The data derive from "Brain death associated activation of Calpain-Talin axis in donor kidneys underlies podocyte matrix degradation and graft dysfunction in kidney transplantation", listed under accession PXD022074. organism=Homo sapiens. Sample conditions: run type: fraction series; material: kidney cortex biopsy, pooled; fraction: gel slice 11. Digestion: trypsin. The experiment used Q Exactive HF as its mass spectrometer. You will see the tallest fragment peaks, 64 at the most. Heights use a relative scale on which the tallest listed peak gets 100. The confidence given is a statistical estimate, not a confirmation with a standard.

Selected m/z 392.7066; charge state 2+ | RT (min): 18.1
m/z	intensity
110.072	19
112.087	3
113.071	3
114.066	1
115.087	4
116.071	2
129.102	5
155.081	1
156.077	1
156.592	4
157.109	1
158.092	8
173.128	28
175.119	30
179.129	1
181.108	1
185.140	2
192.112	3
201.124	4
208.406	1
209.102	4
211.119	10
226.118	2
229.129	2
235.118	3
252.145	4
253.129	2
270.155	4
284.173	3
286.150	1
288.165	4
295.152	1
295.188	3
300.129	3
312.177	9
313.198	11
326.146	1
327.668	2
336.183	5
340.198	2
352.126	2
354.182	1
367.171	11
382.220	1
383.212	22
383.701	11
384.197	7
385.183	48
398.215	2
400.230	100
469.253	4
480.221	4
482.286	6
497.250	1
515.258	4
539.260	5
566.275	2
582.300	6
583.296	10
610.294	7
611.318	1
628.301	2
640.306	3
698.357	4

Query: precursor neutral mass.
783.399 Da; that is (m/z − 1.00728) times 2.

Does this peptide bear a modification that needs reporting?
Yes. Modification list: acetylation on the N-terminus.

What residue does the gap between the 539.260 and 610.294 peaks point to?
The gap comes to 71.034. The residue that fits is alanine (A), residue mass 71.037.

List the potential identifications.
[+42.0106]-ARDPGAR
Probability: 90%
Other possibilities: -

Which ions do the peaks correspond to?
imm. R-NH3 112.087; PG internal 155.081; y(1)-H2O 157.109; y(1)-NH3 158.092; y(1) 175.119; PGA internal 226.118; y(2)-NH3 229.129; b(2)-H2O 252.145; b(2)-NH3 253.129; b(2) 270.155; y(3)-NH3 286.150; y(6)-NH3++ 327.668; y(6)++ 336.183; b(3)-H2O 367.171; y(4)-H2O 382.220; parent-H2O++ 383.701; parent-NH3++ 384.197; b(3) 385.183; y(4) 400.230; y(5)-H2O 497.250; y(5) 515.258; b(5) 539.260; a(6) 582.300; b(6) 610.294

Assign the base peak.
m/z 400.230 is due to y(4), that is, the last 4 residues (PGAR), charge 1+.

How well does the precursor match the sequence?
That is an error of -0.1 ppm, since the calculated m/z is 392.7067.

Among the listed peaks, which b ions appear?
b2, b3, b5 and b6.

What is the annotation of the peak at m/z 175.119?
That's y(1) at m/z 175.119, in other words the last residue (R), charge 1+.